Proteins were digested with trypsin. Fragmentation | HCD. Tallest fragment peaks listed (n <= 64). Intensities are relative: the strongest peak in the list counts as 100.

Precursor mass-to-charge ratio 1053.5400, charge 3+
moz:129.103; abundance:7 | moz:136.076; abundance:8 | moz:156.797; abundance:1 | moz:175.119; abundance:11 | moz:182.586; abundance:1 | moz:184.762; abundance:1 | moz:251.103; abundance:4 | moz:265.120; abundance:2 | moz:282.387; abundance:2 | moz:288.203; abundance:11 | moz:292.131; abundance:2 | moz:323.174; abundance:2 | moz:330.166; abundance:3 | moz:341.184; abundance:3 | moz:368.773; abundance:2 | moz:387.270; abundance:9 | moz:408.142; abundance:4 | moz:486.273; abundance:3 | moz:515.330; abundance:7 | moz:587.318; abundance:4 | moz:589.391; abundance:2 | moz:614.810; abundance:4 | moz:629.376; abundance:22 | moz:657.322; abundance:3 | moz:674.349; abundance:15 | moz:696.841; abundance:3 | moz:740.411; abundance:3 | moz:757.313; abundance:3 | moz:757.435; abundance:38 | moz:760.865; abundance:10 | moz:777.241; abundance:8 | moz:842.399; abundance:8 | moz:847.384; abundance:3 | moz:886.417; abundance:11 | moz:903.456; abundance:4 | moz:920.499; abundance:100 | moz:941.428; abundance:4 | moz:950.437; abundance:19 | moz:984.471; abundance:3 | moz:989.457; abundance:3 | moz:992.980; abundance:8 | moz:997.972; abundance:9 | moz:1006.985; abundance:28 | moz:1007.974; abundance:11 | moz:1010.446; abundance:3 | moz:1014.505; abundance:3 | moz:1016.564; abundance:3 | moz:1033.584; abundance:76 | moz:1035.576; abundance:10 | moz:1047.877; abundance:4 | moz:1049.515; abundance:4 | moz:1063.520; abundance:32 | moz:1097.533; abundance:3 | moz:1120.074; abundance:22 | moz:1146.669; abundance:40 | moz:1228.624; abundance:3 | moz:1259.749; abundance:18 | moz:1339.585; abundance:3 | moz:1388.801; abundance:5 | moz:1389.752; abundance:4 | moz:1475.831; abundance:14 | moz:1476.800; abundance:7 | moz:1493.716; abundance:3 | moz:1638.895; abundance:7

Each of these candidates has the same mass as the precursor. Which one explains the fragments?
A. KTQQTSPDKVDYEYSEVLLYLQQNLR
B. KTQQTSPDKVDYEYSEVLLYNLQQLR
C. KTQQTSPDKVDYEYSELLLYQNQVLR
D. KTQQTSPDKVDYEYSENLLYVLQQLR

Select C (KTQQTSPDKVDYEYSELLLYQNQVLR). The number of matched b and y ions is 16 for A, 16 for B, 25 for C and 16 for D.

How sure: 0.99
Peak identities:
175.119  y(1)
288.203  y(2)
387.270  y(3)
515.330  y(4)
629.376  y(5)
757.435  y(6)
920.499  y(7)
1033.584  y(8)
1146.669  y(9)
1259.749  y(10)
1388.801  y(11)
1475.831  y(12)
1638.895  y(13)
486.273  b(4)
587.318  b(5)
674.349  b(6)
886.417  b(8)
1228.624  b(11)
614.810  b(11)(2+)
760.865  b(13)(2+)
842.399  b(14)(2+)
950.437  b(16)(2+)
1006.985  b(17)(2+)
1063.520  b(18)(2+)
1120.074  b(19)(2+)
740.411  y(6)-17
1016.564  y(8)-17
341.184  b(3)-17
657.322  b(6)-17
941.428  b(16)-18(2+)
997.972  b(17)-18(2+)
1047.877  parent-17(3+)
251.103  internal-YS
292.131  internal-YQ
330.166  internal-SEL
408.142  internal-DYE
136.076  Y immonium